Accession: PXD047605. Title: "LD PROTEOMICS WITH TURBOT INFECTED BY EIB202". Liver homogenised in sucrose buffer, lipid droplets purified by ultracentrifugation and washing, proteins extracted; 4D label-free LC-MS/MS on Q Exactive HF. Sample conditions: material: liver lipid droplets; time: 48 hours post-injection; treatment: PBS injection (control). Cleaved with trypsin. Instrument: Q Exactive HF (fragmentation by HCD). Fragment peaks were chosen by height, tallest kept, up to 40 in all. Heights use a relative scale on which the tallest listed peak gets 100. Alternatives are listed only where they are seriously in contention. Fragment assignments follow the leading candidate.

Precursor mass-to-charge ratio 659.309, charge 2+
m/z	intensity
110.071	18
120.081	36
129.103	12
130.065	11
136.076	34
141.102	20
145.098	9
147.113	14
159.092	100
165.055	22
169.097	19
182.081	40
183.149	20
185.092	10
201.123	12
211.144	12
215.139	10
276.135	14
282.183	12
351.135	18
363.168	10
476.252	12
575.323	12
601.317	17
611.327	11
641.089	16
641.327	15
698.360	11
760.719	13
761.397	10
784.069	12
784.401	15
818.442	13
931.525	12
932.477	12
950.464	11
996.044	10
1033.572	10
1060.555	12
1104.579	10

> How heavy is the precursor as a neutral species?
Take the m/z, subtract 1.00728, multiply what remains by 2, and you get 1316.603 Da.

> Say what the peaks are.
159.092 immonium W
182.081 y1
120.081 immonium F
136.076 immonium Y
575.323 b5
201.123 b2
476.252 b4
950.464 b9
363.168 int SFQ

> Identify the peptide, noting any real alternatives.
LSFQVSSNSWY
Conf.: 99%

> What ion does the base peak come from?
It is immonium W at m/z 159.092: the immonium ion of tryptophan.

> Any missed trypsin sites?
The peptide contains none.